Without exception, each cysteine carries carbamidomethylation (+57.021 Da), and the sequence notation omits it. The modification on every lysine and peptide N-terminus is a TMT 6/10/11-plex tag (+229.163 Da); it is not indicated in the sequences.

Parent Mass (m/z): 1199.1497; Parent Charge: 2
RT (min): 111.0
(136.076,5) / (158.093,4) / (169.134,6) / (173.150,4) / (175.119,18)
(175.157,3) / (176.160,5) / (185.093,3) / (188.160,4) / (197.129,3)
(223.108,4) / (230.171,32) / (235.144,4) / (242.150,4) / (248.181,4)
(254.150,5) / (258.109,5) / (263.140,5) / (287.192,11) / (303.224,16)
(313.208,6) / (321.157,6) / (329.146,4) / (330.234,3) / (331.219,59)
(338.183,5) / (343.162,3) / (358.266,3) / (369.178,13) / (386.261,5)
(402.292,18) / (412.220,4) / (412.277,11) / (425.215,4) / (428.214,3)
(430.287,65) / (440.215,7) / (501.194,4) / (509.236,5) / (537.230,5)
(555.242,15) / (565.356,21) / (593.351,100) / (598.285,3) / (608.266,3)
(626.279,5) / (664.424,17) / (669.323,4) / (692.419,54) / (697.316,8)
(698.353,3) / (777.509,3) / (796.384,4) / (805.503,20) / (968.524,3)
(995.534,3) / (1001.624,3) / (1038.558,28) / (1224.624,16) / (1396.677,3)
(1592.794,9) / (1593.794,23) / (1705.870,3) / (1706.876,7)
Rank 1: TVYVLPVGDADAAVVATTSYR
Estimated probability: 0.99
Modified residues: only the fixed ones
Formula: C105[13C]4H174N25[15N]O34
Error: +2.4 ppm
Matched intensity: 82%
Protein match: MAP6 domain-containing protein 1 (Map6d1, Q14BB9)
Position in protein: 107-127
Protein's organism: Mus musculus
Precursor neutral mass: 2396.285 Da
Matched peaks:
(136.076,5) Y immonium / (158.093,4) y(1)-NH3 / (169.134,6) int(PV-CO) / (173.150,4) ? / (175.119,18) y(1)
(175.157,3) ? / (176.160,5) ? / (185.093,3) ? / (188.160,4) ? / (197.129,3) int(PV)
(223.108,4) ? / (230.171,32) tag ion / (235.144,4) int(VY-CO) / (242.150,4) int(AAV) / (248.181,4) ?
(254.150,5) int(PVG) / (258.109,5) int(ADA) / (263.140,5) int(VY) / (287.192,11) ? / (303.224,16) a(1)
(313.208,6) ? / (321.157,6) y(2)-NH3 / (329.146,4) int(ADAA) / (330.234,3) ? / (331.219,59) b(1)
(338.183,5) y(2) / (343.162,3) int(VGDA) / (358.266,3) ? / (369.178,13) int(PVGD) / (386.261,5) ?
(402.292,18) a(2) / (412.220,4) ? / (412.277,11) b(2)-H2O / (425.215,4) y(3) / (428.214,3) ?
(430.287,65) b(2) / (440.215,7) int(PVGDA) / (501.194,4) ? / (509.236,5) y(4)-NH3 / (537.230,5) ?
(555.242,15) int(PVGDAD) / (565.356,21) a(3) / (593.351,100) b(3) / (598.285,3) ? / (608.266,3) ?
(626.279,5) ? / (664.424,17) a(4) / (669.323,4) ? / (692.419,54) b(4) / (697.316,8) ?
(698.353,3) y(6) / (777.509,3) a(5) / (796.384,4) ? / (805.503,20) b(5) / (968.524,3) ?
(995.534,3) ? / (1001.624,3) b(7) / (1038.558,28) y(10) / (1224.624,16) y(12) / (1396.677,3) y(14)
(1592.794,9) y(16) / (1593.794,23) ? / (1705.870,3) y(17) / (1706.876,7) ?

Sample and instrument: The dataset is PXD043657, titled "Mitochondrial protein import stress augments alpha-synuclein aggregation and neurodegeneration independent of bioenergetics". The origin of the sample is Mus musculus. Proteins were proteolysed with trypsin. Data acquired on Orbitrap Fusion Lumos.